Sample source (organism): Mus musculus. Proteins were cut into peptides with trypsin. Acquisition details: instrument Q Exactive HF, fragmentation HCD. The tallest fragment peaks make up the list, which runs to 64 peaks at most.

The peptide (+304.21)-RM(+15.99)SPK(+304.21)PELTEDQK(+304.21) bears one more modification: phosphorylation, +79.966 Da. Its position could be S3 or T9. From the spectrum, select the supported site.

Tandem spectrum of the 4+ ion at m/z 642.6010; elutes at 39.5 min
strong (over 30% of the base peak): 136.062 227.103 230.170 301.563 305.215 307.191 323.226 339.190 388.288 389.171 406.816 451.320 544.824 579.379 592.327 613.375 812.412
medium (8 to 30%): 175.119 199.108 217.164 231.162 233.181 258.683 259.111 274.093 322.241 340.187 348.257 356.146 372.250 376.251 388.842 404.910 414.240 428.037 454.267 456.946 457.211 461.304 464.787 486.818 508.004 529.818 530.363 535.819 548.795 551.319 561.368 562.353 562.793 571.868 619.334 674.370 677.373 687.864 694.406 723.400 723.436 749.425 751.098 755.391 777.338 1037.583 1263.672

The position is S3, as in (+304.21)-RM(+15.99)S(+79.97)PK(+304.21)PELTEDQK(+304.21). Take y6 at 1037.583 and y8 at 1263.672: this evidence fits S3 and not T9.

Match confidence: 99%
Matched peaks: 231.162: b1²⁺, 305.215: whole tag, 339.190: b3-H3PO4²⁺, 451.320: y1, 561.368: y2-H2O, 562.353: y2-NH3, 579.379: y2, 677.373: b3-H3PO4, 694.406: y3, 1037.583: y6, 1263.672: y8